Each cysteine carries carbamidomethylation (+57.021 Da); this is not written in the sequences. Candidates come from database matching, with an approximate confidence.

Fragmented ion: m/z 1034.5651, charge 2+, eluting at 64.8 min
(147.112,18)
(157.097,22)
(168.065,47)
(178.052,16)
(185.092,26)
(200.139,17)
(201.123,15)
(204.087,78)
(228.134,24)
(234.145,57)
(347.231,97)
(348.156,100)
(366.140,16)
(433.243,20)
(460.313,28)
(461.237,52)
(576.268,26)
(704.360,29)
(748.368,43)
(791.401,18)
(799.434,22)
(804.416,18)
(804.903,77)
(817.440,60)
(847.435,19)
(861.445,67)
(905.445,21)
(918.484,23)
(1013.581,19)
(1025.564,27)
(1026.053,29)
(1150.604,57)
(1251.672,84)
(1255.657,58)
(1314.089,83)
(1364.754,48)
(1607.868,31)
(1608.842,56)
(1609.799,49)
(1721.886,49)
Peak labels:
- 147.112: y1
- 157.097: a2
- 185.092: b2
- 201.123: int(LS)
- 234.145: y2
- 347.231: y3
- 348.156: b3
- 433.243: a4
- 460.313: y4
- 461.237: b4
- 576.268: b5
- 704.360: b6
- 748.368: b12 2+
- 799.434: b7-H2O
- 804.903: b13 2+
- 817.440: b7
- 861.445: b14 2+
- 918.484: b8
- 1013.581: y8
- 1025.564: prec-H2O 2+
- 1026.053: prec-NH3 2+
- 1150.604: y9
- 1251.672: y10
- 1364.754: y11
- 1607.868: y13
- 1721.886: b14
Assignment: SPYIDKITHYNYLILSK
Estimated confidence: probable
Modifications: none; Calculated monoisotopic mass: 2067.1041 Da; Precursor error: +5.6 ppm; Matched intensity: 68%; Bond coverage: 13 of 16; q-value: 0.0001; Species: Homo sapiens; Stretches of unproven order: S1-P2, Y10-Y12

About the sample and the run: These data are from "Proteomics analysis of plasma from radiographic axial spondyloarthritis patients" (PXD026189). Organism(s): Homo sapiens. Plasma proteomics of biologic-naive axial spondyloarthritis patients before and during treatment with the TNF inhibitor adalimumab, sampled at baseline, day 3-5, week 2 and week 14. Patients were classified as responders or non-responders by ASAS20 at week 14 to find markers of treatment effect and response. Experimental condition: material: depleted plasma; treatment: adalimumab; clinical group: axial spondyloarthritis, responder. Digest: trypsin. Measurements were performed with Q Exactive HF as the instrument.